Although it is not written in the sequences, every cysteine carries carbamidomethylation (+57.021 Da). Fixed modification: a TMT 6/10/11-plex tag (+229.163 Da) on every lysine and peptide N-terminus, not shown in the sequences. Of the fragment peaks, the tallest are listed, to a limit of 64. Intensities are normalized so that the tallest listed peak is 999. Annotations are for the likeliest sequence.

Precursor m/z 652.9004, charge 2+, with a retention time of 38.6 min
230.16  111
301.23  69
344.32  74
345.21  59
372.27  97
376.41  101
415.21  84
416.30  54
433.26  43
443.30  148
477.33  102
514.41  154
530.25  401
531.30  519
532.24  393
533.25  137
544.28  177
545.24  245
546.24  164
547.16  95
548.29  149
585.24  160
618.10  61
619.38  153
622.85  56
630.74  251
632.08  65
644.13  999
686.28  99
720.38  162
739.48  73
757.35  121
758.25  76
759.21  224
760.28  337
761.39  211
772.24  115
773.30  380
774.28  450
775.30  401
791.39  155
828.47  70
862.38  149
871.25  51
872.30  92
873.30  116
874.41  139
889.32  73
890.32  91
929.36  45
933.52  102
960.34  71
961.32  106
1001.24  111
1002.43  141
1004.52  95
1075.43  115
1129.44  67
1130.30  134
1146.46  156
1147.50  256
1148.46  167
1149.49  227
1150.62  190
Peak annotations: {"y1": 376.41, "y2": 477.33, "y3": 548.29, "y4": 619.38, "y5": 720.38, "y6": 791.39, "y7": 862.38, "y8": 933.52, "y9": 1004.52, "b1": 301.23, "b2": 372.27, "b3": 443.30, "b4": 514.41, "b5": 585.24, "b6": 686.28, "b7": 757.35, "b8": 828.47, "b9": 929.36, "y3-H2O": 530.25, "y3-NH3": 531.30, "b7-H2O": 739.48, "a2": 344.32, "a3": 415.21, "p-H2O++": 644.13, "b7 isotope": 758.25}
Peptide: AAAAATAATK
Probability correct: 0.99
Mods: only the fixed ones; Error: -0.2 ppm; Cleavages seen: 9 of 9; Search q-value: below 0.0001; Taxon: Mus musculus; Observed mass: 1303.786 Da; Residues the ladder does not order: none

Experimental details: Biological source: Mus musculus. Protein cleavage by trypsin. The spectra were recorded with CID fragmentation. Low-resolution MS/MS; allow 0.5 m/z on fragment masses.